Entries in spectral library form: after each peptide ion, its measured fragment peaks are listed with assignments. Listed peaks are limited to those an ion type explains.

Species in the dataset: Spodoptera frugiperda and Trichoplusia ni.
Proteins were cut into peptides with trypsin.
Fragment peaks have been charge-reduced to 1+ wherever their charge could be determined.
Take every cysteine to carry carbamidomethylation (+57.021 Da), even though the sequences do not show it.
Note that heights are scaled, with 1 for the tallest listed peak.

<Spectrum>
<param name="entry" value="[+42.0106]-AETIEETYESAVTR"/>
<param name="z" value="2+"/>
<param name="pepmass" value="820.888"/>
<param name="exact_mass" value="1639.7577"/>
<productMz>1184.547 1055.506 926.455 825.413 662.355 533.306 439.220 344.146 326.134 243.097</productMz>
<abundance>1.00 0.28 0.14 0.15 0.14 0.07 0.35 0.24 0.48 0.10</abundance>
<ann>"y10" "y9" "y8" "y7" "y6" "y5" "b4-18" "b3" "b3-18" "b2"</ann>
</Spectrum>
Match confidence: high

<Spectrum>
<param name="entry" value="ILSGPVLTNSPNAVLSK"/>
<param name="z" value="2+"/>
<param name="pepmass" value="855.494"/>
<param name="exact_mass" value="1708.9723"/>
<productMz>1483.809 1339.750 1143.635 1030.555 929.503 815.464 728.432 670.373 347.229 254.151 242.114 234.145 227.174 199.181 155.081 147.114 129.102</productMz>
<abundance>0.22 0.11 0.44 1.00 0.32 0.26 0.43 0.08 0.11 0.10 0.07 0.07 0.09 0.25 0.07 0.06 0.06</abundance>
<ann>"y15" "y13" "y11" "y10" "y9" "y8" "y7" "y13(2+)" "y3" "GPV internal" "SGP internal" "y2" "b2" "a2" "GP internal" "y1" "y1-18"</ann>
</Spectrum>
Match confidence: high

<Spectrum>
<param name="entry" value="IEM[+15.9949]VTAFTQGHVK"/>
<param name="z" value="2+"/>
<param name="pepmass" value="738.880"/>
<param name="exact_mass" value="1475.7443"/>
<productMz>1087.596 988.518 887.476 816.438 669.366 440.263 390.170 372.158 277.083 243.134 215.138</productMz>
<abundance>0.39 1.00 0.42 0.34 0.10 0.08 0.38 0.06 0.09 0.21 0.06</abundance>
<ann>"y10" "y9" "y8" "y7" "y6" "y4" "b3" "b3-18" "EM[+15.9949] internal" "b2" "a2"</ann>
</Spectrum>
Match confidence: high

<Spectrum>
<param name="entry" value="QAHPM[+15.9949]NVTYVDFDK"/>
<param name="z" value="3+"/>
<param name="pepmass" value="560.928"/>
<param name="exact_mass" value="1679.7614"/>
<productMz>887.408 786.366 695.290 623.305 524.230 409.206 339.146 337.162 262.140 147.113 136.076 130.086 129.102 120.081</productMz>
<abundance>1.00 0.97 0.45 0.68 0.93 0.28 0.22 0.21 0.19 0.24 0.56 0.12 0.27 0.19</abundance>
<ann>"y7" "y6" "b6" "y5" "y4" "y3" "b6-18(2+)" "b3" "y2" "y1" "imm. Y" "y1-17" "y1-18" "imm. F"</ann>
</Spectrum>
Match confidence: high

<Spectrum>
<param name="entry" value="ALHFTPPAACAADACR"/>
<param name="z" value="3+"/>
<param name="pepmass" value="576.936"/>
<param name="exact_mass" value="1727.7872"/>
<productMz>965.389 906.486 894.357 835.447 823.317 764.410 667.355 663.287 649.344 592.251 570.305 552.294 521.215 469.256 412.163 406.186 403.163 386.180 373.703 337.189 335.149 325.178 322.189 318.122 303.112 232.075 204.080 175.118 158.093 143.081 133.043</productMz>
<abundance>0.11 0.66 0.25 0.47 0.67 0.31 0.40 0.97 0.04 1.00 0.52 0.09 0.55 0.12 0.11 0.49 0.03 0.03 0.06 0.04 0.03 0.09 0.14 0.03 0.03 0.09 0.11 0.09 0.03 0.03 0.30</abundance>
<ann>"y9" "b9" "y8" "b8" "y7" "b7" "b6" "y6" "b6-18" "y5" "b5" "b5-18" "y4" "b4" "y7(2+)" "y3" "y7-18(2+)" "HFT internal" "b7-18(2+)" "PPAA internal" "y2" "b6-18(2+)" "b3" "y2-17" "AAC internal" "AC internal" "AC-28 internal" "y1" "y1-17" "AA internal" "imm. C(cam)"</ann>
</Spectrum>
Match confidence: high

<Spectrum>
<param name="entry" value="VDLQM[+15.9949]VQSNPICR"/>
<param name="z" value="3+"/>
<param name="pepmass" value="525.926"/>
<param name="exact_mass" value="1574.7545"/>
<productMz>746.361 603.279 545.282 448.231 273.148 215.104 175.119</productMz>
<abundance>0.22 0.21 1.00 0.17 0.22 0.15 0.21</abundance>
<ann>"y6" "b5" "y4" "y3" "y4(2+)" "b2" "y1"</ann>
</Spectrum>
Match confidence: high